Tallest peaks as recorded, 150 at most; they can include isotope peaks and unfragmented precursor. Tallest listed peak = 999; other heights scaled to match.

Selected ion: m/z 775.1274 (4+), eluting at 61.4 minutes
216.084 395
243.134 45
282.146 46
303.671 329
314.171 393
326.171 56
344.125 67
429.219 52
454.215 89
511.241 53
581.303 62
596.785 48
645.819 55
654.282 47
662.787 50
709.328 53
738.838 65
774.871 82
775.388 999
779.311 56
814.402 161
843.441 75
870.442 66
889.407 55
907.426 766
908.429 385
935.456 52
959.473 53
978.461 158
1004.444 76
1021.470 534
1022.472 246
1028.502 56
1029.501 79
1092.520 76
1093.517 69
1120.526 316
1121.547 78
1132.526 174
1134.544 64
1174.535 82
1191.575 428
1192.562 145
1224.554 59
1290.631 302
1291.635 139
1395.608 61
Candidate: ALEVATTRPETM[Oxidation]FGDTAVAVNPNDDRYK
Certainty: 0.85
Modifications: oxidation on M12 | Elemental formula: C132H209N37O47S | Calculated monoisotopic mass: 3096.4822 Da | Mass error: -0.6 ppm | Matched intensity: 54% | Bonds covered: 7 of 27 | Source protein: Valine--tRNA ligase (valS, Q8DSL1) | Taxon: Streptococcus mutans | Observed mass: 3096.480 Da
Peak annotations: 243.13 int. LE; 282.15 y4-H2O++; 314.17 b3; 454.22 y7++; 511.24 y8++; 581.30 y4; 645.82 y11++; 889.41 y7-H2O; 907.43 y7; 908.43 y7 iso1; 1004.44 y8-NH3; 1021.47 y8; 1022.47 y8 iso1; 1120.53 y9; 1174.54 y10-NH3; 1191.58 y10; 1192.56 b23-H2O++; 1290.63 y11; 1291.64 y11 iso1

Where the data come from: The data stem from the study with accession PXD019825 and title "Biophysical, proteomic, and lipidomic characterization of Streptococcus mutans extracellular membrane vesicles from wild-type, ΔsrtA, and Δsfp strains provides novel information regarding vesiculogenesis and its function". The sample was obtained from Streptococcus mutans serotype C. Experimental condition: material: cytoplasmic membrane; medium: Terleckyj defined medium; genotype: wild type. The digesting enzyme was trypsin. Spectrometer: Q Exactive HF.